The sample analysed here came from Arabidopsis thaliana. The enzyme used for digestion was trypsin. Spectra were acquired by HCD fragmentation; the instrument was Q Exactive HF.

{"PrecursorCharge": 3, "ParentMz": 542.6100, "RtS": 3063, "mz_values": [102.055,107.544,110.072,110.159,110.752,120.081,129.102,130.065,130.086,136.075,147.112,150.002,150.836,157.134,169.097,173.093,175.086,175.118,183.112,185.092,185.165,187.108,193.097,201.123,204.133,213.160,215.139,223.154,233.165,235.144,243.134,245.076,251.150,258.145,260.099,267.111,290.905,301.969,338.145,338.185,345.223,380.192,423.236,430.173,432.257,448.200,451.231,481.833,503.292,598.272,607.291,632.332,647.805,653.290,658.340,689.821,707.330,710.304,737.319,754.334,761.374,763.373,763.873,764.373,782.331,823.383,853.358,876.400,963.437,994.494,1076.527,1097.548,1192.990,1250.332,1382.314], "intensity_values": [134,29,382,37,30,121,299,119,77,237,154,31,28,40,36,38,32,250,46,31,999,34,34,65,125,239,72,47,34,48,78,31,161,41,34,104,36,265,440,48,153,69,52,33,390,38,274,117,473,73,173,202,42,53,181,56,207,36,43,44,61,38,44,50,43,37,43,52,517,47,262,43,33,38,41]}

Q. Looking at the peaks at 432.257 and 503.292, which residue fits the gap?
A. The match is alanine (A): gap 71.035, residue mass 71.037.

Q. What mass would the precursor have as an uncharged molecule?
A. 1624.808 Da. Working: subtract the proton mass 1.00728 from the m/z, then multiply by 3.

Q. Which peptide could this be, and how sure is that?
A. VIAEHLSDEEASGIR
Conf.: near certain, 99%
Runners-up: n/a

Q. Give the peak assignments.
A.
* 102.055 = imm. E
* 110.072 = imm. H
* 175.118 = y1
* 183.112 = internal LS-H2O
* 185.165 = a2
* 201.123 = internal LS
* 213.160 = b2
* 223.154 = internal HL-CO
* 245.076 = internal DE
* 251.150 = internal HL
* 258.145 = internal SGI
* 338.145 = internal AEH
* 345.223 = y3
* 380.192 = internal EHL
* 432.257 = y4
* 451.231 = internal IAEH
* 503.292 = y5
* 607.291 = y11 2+
* 632.332 = y6
* 707.330 = y13 2+
* 761.374 = y7
* 763.873 = y14 2+
* 764.373 = y14 2+ iso1
* 876.400 = y8
* 963.437 = y9
* 994.494 = b9
* 1076.527 = y10